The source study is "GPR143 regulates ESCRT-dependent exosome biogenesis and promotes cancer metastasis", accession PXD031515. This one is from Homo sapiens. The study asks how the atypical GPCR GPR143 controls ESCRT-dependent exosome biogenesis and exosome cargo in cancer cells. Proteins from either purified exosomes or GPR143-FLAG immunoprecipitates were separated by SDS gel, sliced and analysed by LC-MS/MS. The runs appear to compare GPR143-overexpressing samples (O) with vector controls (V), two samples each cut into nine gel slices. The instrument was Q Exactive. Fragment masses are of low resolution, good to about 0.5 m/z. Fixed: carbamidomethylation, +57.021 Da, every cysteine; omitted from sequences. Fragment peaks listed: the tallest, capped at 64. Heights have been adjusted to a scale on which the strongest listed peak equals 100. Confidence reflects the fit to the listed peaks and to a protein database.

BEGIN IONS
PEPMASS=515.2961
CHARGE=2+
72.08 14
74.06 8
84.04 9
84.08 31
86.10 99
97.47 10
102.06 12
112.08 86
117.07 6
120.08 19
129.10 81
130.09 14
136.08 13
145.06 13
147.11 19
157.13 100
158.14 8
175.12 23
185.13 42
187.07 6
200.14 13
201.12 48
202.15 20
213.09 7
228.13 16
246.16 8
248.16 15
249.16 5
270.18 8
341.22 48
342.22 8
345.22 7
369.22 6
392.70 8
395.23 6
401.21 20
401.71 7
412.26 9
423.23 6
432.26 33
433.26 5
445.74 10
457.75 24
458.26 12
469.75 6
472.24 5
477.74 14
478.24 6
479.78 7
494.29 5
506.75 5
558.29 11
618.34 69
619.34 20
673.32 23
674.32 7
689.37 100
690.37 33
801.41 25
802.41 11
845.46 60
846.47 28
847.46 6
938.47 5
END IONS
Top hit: [+42.0106]-NALAFARPK - 0.80
Measured neutral mass: 1028.578 Da
Peak identities: 86.10: immonium L/I | 120.08: immonium F | 129.10: a1+ | 147.11: y1+ | 157.13: b1+ | 200.14: a2+ | 228.13: b2+ | 341.22: b3+ | 345.22: y6++ | 395.23: b4-NH3+ | 401.71: y7++ | 412.26: b4+ | 618.34: y5+ | 619.34: y5+ M+1 | 689.37: y6+ | 690.37: y6+ M+1